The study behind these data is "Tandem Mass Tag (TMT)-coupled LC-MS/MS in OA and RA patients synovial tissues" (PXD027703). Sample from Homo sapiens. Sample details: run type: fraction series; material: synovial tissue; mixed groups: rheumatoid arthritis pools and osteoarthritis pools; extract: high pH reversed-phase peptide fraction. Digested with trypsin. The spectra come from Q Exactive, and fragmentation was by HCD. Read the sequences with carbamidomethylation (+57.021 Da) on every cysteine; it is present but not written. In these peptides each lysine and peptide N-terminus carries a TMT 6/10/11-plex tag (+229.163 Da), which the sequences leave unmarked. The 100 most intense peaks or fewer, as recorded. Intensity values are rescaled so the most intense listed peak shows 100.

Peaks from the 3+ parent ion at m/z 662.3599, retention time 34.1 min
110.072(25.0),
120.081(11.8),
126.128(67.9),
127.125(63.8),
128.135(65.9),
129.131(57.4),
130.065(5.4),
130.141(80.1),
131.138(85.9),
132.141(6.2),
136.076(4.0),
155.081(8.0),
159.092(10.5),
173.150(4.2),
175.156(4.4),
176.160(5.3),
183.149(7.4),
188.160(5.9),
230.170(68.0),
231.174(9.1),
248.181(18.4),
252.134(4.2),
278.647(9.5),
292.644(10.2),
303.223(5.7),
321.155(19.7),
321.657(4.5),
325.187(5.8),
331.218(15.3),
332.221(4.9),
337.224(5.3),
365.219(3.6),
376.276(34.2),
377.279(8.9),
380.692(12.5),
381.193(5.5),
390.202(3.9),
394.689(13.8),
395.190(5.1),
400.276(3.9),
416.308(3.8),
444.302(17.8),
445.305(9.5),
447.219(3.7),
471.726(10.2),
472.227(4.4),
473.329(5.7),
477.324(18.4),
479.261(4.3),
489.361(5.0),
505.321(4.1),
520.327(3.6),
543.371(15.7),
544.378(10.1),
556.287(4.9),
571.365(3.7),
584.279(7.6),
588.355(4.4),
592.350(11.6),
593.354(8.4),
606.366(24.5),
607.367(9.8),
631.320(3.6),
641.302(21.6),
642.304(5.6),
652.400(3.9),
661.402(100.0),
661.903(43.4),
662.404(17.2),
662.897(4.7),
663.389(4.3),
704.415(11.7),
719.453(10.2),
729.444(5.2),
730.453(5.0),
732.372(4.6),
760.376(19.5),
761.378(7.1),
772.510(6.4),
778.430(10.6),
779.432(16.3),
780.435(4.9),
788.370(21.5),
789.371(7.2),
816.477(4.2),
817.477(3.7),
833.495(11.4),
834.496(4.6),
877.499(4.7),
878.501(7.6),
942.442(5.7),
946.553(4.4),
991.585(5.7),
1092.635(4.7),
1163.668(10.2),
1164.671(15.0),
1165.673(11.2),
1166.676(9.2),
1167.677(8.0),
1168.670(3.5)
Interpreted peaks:
376.28 y1
477.32 y2
606.37 y3
719.45 y4
833.50 y5
390.20 b1
447.22 b2
584.28 b3
292.64 b3²⁺
641.30 b4
321.16 b4²⁺
788.37 b5
394.69 b5²⁺
942.44 b7
471.73 b7²⁺
588.36 y3-H2O
556.29 a3
760.38 a5
252.13 int PGP
325.19 int PLN
365.22 int PGPL
479.26 int PGPLN
110.07 imm(H)
120.08 imm(F)
230.17 cleaved tag
126.13 reporter
127.13 reporter
128.14 reporter
129.13 reporter
130.14 reporter
131.14 reporter
132.14 reporter 13C
231.17 cleaved tag 13C
321.66 b4²⁺ 13C
377.28 y1 13C
395.19 b5²⁺ 13C
472.23 b7²⁺ 13C
607.37 y3 13C
642.30 b4 13C
761.38 a5 13C
789.37 b5 13C
834.50 y5 13C
ID: CGHGFPGPLNIETK (prob. 99%)
Elemental formula: C83[13C]8H143N21[15N]2O24S; Bond coverage: 11 of 13; Protein match: Complement C1s subcomponent (C1S, P09871); Taxon: Homo sapiens; Observed mass: 1984.058 Da; Specificity: one end was not made by the enzyme; Order not shown by the fragments: P6-G7, P8-L9